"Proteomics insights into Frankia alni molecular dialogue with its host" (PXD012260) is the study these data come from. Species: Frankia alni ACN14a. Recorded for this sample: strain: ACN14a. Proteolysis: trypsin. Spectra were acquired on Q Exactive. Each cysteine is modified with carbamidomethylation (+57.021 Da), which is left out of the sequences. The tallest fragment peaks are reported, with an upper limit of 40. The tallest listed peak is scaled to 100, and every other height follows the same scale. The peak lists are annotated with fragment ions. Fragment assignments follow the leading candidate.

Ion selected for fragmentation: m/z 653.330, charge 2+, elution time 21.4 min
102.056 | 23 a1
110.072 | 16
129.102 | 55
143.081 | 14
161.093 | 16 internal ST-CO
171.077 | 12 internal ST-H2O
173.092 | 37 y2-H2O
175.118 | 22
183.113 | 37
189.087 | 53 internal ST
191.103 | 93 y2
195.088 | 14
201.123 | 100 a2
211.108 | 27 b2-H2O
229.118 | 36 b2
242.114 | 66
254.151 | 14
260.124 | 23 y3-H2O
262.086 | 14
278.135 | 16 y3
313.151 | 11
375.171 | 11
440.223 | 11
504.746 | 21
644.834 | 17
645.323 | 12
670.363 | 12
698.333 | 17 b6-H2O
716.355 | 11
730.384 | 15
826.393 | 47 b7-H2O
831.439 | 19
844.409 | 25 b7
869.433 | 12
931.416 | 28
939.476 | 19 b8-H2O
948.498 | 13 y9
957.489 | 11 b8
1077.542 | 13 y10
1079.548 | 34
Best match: EVETKEQIASTA, probability 0.99
Monoisotopic mass: 1304.6460 Da
Intensity explained: 56%
Bond coverage: 6 of 11
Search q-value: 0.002
Neutral mass: 1304.645 Da
Residues whose order the peaks leave open: E1-V2, T4-Q7, T11-A12